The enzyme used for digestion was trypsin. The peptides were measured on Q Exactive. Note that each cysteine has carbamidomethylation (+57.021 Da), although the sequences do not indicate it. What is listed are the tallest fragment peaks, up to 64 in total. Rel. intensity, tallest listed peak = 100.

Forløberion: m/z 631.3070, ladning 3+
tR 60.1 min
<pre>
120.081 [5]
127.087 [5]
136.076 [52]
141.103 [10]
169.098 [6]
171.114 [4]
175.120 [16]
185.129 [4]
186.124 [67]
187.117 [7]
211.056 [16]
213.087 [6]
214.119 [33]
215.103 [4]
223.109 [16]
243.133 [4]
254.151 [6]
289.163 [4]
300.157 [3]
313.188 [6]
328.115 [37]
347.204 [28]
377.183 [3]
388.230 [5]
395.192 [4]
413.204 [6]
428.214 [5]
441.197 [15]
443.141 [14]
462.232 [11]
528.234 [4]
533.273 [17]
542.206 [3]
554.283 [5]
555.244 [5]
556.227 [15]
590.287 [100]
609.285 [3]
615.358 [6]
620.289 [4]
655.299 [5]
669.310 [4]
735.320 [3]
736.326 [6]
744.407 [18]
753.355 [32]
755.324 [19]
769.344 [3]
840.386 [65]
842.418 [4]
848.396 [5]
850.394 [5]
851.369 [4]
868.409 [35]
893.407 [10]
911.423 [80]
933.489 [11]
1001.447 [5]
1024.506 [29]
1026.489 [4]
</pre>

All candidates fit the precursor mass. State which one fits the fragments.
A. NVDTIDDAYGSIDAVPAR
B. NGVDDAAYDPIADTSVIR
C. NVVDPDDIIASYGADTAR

The answer is C, NVVDPDDIIASYGADTAR. Compare the matched b and y ions: 2 for A, 1 for B and 15 for C.

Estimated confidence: 99%
Fragment ions: 175.120 y1; 347.204 y3; 462.232 y4; 533.273 y5; 590.287 y6; 753.355 y7; 377.183 y7^2; 840.386 y8; 911.423 y9; 1024.506 y10; 214.119 b2; 313.188 b3; 428.214 b4; 755.324 b7; 868.409 b8; 223.109 y4-17^2; 736.326 y7-17; 893.407 y9-18; 850.394 b8-18; 851.369 b8-17; 186.124 a2; 185.129 internal-IA; 213.087 internal-DP; 215.103 internal-VD; 328.115 internal-DPD; 441.197 internal-PDDI; 443.141 internal-DPDD; 554.283 internal-PDDII; 136.076 immonium Y